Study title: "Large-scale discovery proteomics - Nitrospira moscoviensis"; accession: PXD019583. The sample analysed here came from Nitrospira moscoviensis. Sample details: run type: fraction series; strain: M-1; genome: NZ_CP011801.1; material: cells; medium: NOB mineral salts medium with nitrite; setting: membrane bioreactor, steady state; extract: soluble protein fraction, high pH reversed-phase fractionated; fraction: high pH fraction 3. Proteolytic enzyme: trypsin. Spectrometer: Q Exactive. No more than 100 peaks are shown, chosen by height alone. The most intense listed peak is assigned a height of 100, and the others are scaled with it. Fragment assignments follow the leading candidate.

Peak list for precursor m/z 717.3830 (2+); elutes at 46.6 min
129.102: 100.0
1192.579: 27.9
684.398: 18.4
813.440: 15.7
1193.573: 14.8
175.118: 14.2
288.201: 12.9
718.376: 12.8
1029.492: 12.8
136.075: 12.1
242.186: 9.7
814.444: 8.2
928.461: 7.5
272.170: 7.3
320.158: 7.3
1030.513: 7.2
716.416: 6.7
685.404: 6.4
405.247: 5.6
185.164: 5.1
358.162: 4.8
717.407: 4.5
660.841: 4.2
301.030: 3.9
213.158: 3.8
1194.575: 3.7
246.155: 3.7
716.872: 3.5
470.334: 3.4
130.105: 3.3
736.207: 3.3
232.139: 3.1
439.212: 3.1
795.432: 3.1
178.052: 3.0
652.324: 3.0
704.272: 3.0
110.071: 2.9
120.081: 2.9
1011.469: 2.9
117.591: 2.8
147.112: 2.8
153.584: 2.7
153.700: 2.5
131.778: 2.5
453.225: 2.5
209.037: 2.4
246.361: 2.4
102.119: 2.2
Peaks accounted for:
imm(Y): 136.08
y1: 175.12
b2: 242.19
y2: 288.20
b3: 405.25
y11-NH3++: 652.32
y11++: 660.84
y6: 684.40
y6 M+1: 685.40
y7-H2O: 795.43
y7: 813.44
y7 M+1: 814.44
y8: 928.46
y10: 1192.58
y10 M+1: 1193.57
y10 M+2: 1194.58
Potential peptides:
* IKYTDEPLGEIR (99%)
Modifications: none
Chemical formula: C64H104N16O21
Precursor mass error: -3.3 ppm
Matched intensity: 41%
Backbone bonds with an ion: 8 of 11
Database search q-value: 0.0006
Protein's organism: Nitrospira moscoviensis
Measured neutral mass: 1432.751 Da
Residues whose order the peaks leave open: P7-E10